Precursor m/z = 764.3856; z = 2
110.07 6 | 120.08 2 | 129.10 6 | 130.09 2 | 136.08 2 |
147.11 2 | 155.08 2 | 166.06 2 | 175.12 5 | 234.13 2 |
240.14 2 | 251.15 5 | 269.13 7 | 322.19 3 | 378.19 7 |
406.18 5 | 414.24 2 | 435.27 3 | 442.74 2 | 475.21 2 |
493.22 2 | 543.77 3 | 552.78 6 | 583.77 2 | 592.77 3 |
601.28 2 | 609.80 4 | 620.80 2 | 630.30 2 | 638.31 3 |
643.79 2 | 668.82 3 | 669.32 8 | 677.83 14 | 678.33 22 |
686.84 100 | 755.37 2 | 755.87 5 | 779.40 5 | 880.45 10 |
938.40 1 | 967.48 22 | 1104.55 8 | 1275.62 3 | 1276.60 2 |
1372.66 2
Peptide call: [Acetyl]-LPGNHSTSQEIFR
Conf.: 99%
Molecular formula: C66H102N20O22 | Calculated mass: 1526.7478 Da | Order not fixed by the main ion series: S8-E10
Fragment assignments:
| m/z | ion |
|---|---|
| 110.07 | immonium H |
| 120.08 | immonium F |
| 155.08 | int. PG |
| 175.12 | y1 |
| 269.13 | int. PGN |
| 322.19 | y2 |
| 406.18 | int. PGNH |
| 435.27 | y3 |
| 493.22 | int. PGNHS |
| 543.77 | y9-H2O^2 |
| 552.78 | y9^2 |
| 601.28 | y10-NH3^2 |
| 609.80 | y10^2 |
| 630.30 | b6-H2O |
| 638.31 | y11^2 |
| 668.82 | b12-NH3^2 |
| 677.83 | y12-H2O^2 |
| 678.33 | y12-NH3^2 |
| 686.84 | y12^2 |
| 755.37 | parent-H2O^2 |
| 755.87 | parent-NH3^2 |
| 779.40 | y6 |
| 880.45 | y7 |
| 967.48 | y8 |
| 1104.55 | y9 |
| 1275.62 | y11 |
| 1372.66 | y12 |

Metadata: Species of origin: Homo sapiens. Digestion enzyme: trypsin. Fragmentation was carried out by HCD.